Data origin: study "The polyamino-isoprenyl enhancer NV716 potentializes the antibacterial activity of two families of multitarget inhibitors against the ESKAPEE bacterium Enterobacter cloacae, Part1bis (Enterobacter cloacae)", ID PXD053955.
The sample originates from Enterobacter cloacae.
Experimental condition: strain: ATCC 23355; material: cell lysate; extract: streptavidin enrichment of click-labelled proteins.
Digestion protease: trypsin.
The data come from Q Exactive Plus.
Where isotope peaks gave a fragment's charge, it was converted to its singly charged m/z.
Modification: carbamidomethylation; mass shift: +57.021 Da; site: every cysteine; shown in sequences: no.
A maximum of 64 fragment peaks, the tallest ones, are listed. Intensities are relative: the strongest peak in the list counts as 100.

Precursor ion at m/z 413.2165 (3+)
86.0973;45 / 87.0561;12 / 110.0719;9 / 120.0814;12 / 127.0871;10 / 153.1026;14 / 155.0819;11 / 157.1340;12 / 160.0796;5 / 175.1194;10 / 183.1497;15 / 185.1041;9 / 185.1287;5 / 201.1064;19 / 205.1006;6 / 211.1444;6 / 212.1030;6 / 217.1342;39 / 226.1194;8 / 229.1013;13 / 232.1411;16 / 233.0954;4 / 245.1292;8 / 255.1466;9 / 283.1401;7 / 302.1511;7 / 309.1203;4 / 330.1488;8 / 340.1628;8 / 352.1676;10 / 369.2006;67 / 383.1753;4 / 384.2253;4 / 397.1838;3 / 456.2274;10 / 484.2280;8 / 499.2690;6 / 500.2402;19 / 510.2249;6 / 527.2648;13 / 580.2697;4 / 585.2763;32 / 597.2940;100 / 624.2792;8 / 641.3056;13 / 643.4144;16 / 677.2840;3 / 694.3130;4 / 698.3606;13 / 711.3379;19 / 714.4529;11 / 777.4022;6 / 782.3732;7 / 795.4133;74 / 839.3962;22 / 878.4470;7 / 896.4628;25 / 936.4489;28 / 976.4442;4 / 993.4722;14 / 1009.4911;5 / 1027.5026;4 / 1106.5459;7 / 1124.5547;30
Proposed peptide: LPMTPITDHGR [99%]
Mass error: -0.7 ppm
Cleavages seen: 10 of 10
Stretches of unproven order: none
Identified fragments:
86.0973;45 <imm L/I> / 87.0561;12 <unassigned> / 110.0719;9 <imm H> / 120.0814;12 <unassigned> / 127.0871;10 <unassigned> / 153.1026;14 <unassigned> / 155.0819;11 <unassigned> / 157.1340;12 <unassigned> / 160.0796;5 <unassigned> / 175.1194;10 <y1+> / 183.1497;15 <a2+> / 185.1041;9 <y3++> / 185.1287;5 <unassigned> / 201.1064;19 <internal PM-CO> / 205.1006;6 <internal MT-CO> / 211.1444;6 <b2+> / 212.1030;6 <unassigned> / 217.1342;39 <unassigned> / 226.1194;8 <unassigned> / 229.1013;13 <internal PM> / 232.1411;16 <y2+> / 233.0954;4 <internal MT> / 245.1292;8 <unassigned> / 255.1466;9 <unassigned> / 283.1401;7 <unassigned> / 302.1511;7 <unassigned> / 309.1203;4 <unassigned> / 330.1488;8 <internal PMT> / 340.1628;8 <unassigned> / 352.1676;10 <unassigned> / 369.2006;67 <y3+> / 383.1753;4 <unassigned> / 384.2253;4 <unassigned> / 397.1838;3 <unassigned> / 456.2274;10 <unassigned> / 484.2280;8 <y4+> / 499.2690;6 <unassigned> / 500.2402;19 <unassigned> / 510.2249;6 <unassigned> / 527.2648;13 <unassigned> / 580.2697;4 <unassigned> / 585.2763;32 <y5+> / 597.2940;100 <unassigned> / 624.2792;8 <unassigned> / 641.3056;13 <unassigned> / 643.4144;16 <unassigned> / 677.2840;3 <unassigned> / 694.3130;4 <unassigned> / 698.3606;13 <y6+> / 711.3379;19 <unassigned> / 714.4529;11 <unassigned> / 777.4022;6 <y7-H2O+> / 782.3732;7 <unassigned> / 795.4133;74 <y7+> / 839.3962;22 <unassigned> / 878.4470;7 <y8-H2O+> / 896.4628;25 <y8+> / 936.4489;28 <unassigned> / 976.4442;4 <unassigned> / 993.4722;14 <unassigned> / 1009.4911;5 <y9-H2O+> / 1027.5026;4 <y9+> / 1106.5459;7 <y10-H2O+> / 1124.5547;30 <y10+>